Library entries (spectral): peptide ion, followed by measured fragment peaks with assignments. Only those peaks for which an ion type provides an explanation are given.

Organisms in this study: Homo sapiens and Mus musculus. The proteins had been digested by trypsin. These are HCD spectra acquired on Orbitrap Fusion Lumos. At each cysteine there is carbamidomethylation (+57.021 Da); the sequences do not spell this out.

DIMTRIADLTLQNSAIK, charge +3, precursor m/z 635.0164
147.1130 : 11 <y_1>
187.1443 : 9 <internal-LT-CO>
201.1235 : 100 <a_2>
215.1393 : 6 <internal-LT>
229.1186 : 23 <b_2>
242.1503 : 3 <internal-LQ>
260.1974 : 7 <y_2>
330.6880 : 3 <y_6++>
331.2345 : 4 <y_3>
387.2298 : 8 <y_7++>
401.1783 : 3 <internal-QNSA>
418.2668 : 7 <y_4>
437.7538 : 3 <y_8++>
458.7318 : 4 <b_8++>
515.2765 : 3 <b_9++>
532.3097 : 25 <y_5>
556.7933 : 6 <b_10-H2O++>
557.2999 : 7 <b_10-H2O++ isotope>
565.7975 : 7 <b_10++>
617.3094 : 9 <b_5>
629.0120 : 4 <parent-H2O+++>
629.3463 : 7 <parent-NH3+++>
642.3566 : 6 <y_6-H2O>
643.3427 : 17 <y_6-NH3>
660.3683 : 62 <y_6>
721.9200 : 3 <y_13++>
730.3927 : 5 <b_6>
763.9375 : 4 <y_14-NH3++>
772.4442 : 20 <y_14++>
773.4510 : 55 <y_7>
801.4288 : 17 <b_7>
828.9594 : 14 <y_15-H2O++>
829.4575 : 18 <y_15-NH3++>
837.9644 : 88 <y_15++>
857.4747 : 3 <y_8-NH3>
874.4987 : 35 <y_8>
916.4555 : 63 <b_8>
987.5828 : 8 <y_9>
1029.5396 : 29 <b_9>
1102.6060 : 9 <y_10>
1112.5767 : 23 <b_10-H2O>
1130.5865 : 27 <b_10>
1243.6698 : 6 <b_11>
Estimated confidence: secure

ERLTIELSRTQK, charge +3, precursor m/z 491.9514
147.1127 : 23 <y_1>
366.7218 : 32 <y_6++>
371.7084 : 7 <b_6++>
422.2380 : 8 <y_7-H2O++>
431.2431 : 15 <y_7++>
448.9370 : 23 <y_11+++>
482.2719 : 24 <b_4-H2O>
485.9478 : 47 <parent-H2O+++>
486.2794 : 47 <parent-NH3+++>
500.2829 : 90 <b_4>
532.3204 : 7 <y_4>
549.8177 : 10 <b_9++>
585.3719 : 20 <a_5>
594.8514 : 9 <y_10++>
595.3552 : 12 <b_5-H2O>
600.3415 : 13 <b_10++>
602.3268 : 24 <y_5-NH3>
613.3666 : 76 <b_5>
619.3520 : 78 <y_5>
655.3646 : 8 <b_11-H2O++>
664.3704 : 80 <b_11++>
714.4212 : 14 <y_6-H2O>
715.4106 : 21 <y_6-NH3>
732.4365 : 70 <y_6>
742.4090 : 100 <b_6>
843.4683 : 16 <y_7-H2O>
844.4557 : 15 <y_7-NH3>
861.4784 : 47 <y_7>
Estimated confidence: secure

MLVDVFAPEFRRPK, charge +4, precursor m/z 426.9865
147.1126 : 8 <y_1>
217.1366 : 30 <a_2>
245.1317 : 27 <b_2>
314.1709 : 9 <internal-VDV>
328.1865 : 12 <internal-LVD>
344.1999 : 8 <b_3>
352.2221 : 16 <y_5++>
456.7569 : 15 <y_7-NH3++>
459.2273 : 42 <b_4>
465.2694 : 100 <y_7++>
491.7838 : 5 <y_8-H2O++>
492.2770 : 7 <y_8-NH3++>
500.7879 : 66 <y_8++>
530.3019 : 8 <a_5>
558.2953 : 14 <b_5>
574.3223 : 34 <y_9++>
681.3700 : 10 <y_11++>
815.4518 : 5 <y_6-NH3>
Estimated confidence: secure

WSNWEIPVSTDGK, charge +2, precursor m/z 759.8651
147.1127 : 21 <y_1>
159.0916 : 34 <imm(W)>
204.1343 : 7 <y_2>
274.1185 : 7 <b_2>
370.1516 : 7 <b_3-H2O>
388.1619 : 9 <b_3>
500.2353 : 8 <internal-PVSTD>
507.2415 : 20 <y_5>
685.3522 : 7 <y_7-H2O>
703.3628 : 100 <y_7>
751.3557 : 11 <parent-NH3++>
816.4471 : 24 <y_8>
945.4883 : 23 <y_9>
1131.5656 : 9 <y_10>
1132.5698 : 12 <y_10 isotope>
1332.6359 : 7 <y_12>
1333.6427 : 9 <y_12 isotope>
Estimated confidence: secure